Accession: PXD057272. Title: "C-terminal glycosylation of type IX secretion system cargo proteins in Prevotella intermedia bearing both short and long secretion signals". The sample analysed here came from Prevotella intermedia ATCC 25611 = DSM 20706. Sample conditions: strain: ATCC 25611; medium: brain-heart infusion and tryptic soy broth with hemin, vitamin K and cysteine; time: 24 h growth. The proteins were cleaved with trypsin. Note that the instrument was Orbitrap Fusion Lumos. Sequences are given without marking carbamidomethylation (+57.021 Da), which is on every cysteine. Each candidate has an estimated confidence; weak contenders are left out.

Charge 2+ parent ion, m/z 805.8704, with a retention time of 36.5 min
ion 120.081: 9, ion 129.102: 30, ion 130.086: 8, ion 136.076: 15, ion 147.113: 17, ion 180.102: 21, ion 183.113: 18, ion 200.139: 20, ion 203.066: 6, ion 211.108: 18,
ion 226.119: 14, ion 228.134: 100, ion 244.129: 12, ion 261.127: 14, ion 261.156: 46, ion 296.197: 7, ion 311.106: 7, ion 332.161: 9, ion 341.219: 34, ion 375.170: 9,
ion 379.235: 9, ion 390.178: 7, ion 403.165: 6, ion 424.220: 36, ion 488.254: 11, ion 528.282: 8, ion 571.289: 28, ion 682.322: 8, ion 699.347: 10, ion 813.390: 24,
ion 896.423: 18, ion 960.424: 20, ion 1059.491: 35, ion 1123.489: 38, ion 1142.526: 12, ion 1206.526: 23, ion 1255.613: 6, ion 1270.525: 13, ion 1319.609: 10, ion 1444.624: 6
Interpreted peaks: 120.081 (immonium F) | 129.102 (y1-H2O+) | 130.086 (y1-NH3+) | 136.076 (immonium Y) | 147.113 (y1+) | 200.139 (a2+) | 211.108 (b2-NH3+) | 228.134 (b2+) | 244.129 (y2-NH3+) | 261.127 (int. LM(+15.99)) | 261.156 (y2+) | 311.106 (int. M(+15.99)Y) | 341.219 (b3+) | 375.170 (int. NLM(+15.99)) | 390.178 (int. NQF) | 424.220 (y3+) | 488.254 (b4+) | 571.289 (y4+) | 682.322 (y5-NH3+) | 699.347 (y5+) | 813.390 (y6+) | 896.423 (y7-CH4SO+) | 960.424 (y7+) | 1059.491 (y8-CH4SO+) | 1123.489 (y8+) | 1206.526 (y9-CH4SO+) | 1270.525 (y9+) | 1319.609 (y10-CH4SO+)
Match: LNLM(+15.99)YM(+15.99)NQFYNK
Estimated confidence: 0.99
Competing matches: none
Mods: oxidation on M4 and oxidation on M6; Precursor mass error: -0.4 ppm; Intensity explained: 83%; Precursor neutral mass: 1609.726 Da; Order taken from the database: L1-N2